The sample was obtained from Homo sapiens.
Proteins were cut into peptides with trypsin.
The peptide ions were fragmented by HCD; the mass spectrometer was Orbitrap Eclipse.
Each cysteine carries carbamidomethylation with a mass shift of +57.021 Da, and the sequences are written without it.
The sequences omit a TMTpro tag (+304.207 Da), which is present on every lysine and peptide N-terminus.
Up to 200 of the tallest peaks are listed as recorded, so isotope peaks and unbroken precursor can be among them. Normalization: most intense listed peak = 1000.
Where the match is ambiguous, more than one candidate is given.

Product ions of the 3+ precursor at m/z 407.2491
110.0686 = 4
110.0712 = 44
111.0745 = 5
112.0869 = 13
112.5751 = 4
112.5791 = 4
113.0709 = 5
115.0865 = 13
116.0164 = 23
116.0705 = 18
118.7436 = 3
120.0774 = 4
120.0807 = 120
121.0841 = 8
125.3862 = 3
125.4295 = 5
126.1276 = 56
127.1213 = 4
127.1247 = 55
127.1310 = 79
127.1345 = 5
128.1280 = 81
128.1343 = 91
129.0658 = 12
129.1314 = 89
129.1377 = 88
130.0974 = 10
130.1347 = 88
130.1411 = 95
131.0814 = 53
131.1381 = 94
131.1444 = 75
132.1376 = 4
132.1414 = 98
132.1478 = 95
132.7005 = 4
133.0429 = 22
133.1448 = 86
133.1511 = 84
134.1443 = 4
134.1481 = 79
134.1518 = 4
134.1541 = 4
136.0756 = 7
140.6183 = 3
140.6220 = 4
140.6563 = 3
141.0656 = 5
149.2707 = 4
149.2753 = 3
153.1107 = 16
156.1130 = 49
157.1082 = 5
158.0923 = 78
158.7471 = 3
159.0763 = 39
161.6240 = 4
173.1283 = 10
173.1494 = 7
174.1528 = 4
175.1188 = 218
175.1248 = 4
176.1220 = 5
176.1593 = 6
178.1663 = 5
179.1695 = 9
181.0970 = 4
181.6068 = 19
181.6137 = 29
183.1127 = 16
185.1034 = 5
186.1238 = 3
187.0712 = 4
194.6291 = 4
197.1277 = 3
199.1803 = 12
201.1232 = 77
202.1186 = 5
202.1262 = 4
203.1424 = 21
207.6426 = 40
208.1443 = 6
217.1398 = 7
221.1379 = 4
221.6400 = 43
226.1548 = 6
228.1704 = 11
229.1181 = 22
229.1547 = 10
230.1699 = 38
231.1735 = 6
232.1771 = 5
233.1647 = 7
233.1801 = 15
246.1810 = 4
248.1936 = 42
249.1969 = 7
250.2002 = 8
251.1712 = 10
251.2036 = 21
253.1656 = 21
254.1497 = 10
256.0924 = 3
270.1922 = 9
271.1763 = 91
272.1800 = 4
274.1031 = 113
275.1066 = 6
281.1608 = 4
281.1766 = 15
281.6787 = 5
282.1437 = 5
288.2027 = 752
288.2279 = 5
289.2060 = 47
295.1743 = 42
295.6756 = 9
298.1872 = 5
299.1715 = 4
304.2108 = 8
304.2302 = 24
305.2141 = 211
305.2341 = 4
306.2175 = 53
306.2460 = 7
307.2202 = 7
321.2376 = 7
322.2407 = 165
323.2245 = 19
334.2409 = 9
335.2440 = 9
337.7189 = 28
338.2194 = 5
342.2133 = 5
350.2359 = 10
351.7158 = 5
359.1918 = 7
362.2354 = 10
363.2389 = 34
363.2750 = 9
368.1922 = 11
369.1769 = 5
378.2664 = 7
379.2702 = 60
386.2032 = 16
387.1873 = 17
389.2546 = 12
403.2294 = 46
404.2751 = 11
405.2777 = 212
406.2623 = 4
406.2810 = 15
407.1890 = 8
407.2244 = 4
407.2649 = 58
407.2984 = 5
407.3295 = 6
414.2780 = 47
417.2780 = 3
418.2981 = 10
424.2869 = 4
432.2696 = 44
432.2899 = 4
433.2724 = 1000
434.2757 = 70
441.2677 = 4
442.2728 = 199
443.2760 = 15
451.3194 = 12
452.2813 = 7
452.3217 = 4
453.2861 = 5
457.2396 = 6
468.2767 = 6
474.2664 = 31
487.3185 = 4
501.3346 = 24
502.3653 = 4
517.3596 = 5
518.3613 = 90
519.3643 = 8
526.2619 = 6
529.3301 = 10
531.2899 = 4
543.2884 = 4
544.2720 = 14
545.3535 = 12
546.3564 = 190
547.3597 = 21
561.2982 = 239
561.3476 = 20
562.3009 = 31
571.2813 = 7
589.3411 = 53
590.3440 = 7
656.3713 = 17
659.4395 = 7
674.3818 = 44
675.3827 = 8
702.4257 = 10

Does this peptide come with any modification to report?
No modification to report.

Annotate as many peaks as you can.
112.0869 immonium R-17, 126.1276 reporter ion, 127.1213 reporter ion, 127.1247 reporter ion, 127.1310 reporter ion, 127.1345 reporter ion, 128.1280 reporter ion, 128.1343 reporter ion, 129.1314 reporter ion, 129.1377 reporter ion, 130.1347 reporter ion, 130.1411 reporter ion, 131.0814 int(SA-28), 131.1381 reporter ion, 131.1444 reporter ion, 132.1376 reporter ion, 132.1414 reporter ion, 132.1478 reporter ion, 133.1448 reporter ion, 133.1511 reporter ion, 134.1443 reporter ion, 134.1481 reporter ion, 134.1518 reporter ion, 134.1541 reporter ion, 141.0656 int(SA-18), 157.1082 y1-18, 158.0923 y1-17, 159.0763 int(SA), 173.1283 int(LS-28), 175.1188 y1, 176.1220 y1 iso1, 183.1127 int(LS-18), 187.0712 int(AD), 201.1232 int(LS), 202.1186 y3^2, 202.1262 int(LS) iso1, 229.1181 int(DL), 256.0924 int(SAD-18), 270.1922 y2-18, 271.1763 y2-17, 272.1800 y2-17 iso1, 274.1031 int(SAD), 275.1066 int(SAD) iso1, 288.2027 y2, 289.2060 y2 iso1, 305.2141 cleaved tag, 306.2175 cleaved tag iso1, 307.2202 cleaved tag iso2, 386.2032 y3-17, 387.1873 int(LSAD), 403.2294 y3, 405.2777 a1, 406.2810 a1 iso1, 433.2724 b1, 434.2757 b1 iso1, 457.2396 y4-17, 474.2664 y4, 518.3613 a2, 519.3643 a2 iso1, 529.3301 b2-17, 543.2884 y5-18, 544.2720 y5-17, 546.3564 b2, 547.3597 b2 iso1, 561.2982 y5, 562.3009 y5 iso1, 656.3713 y6-18, 659.4395 b3, 674.3818 y6, 675.3827 y6 iso1

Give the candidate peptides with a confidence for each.
QILSADLR
Confidence: almost certain, 99%
Competing matches: nothing close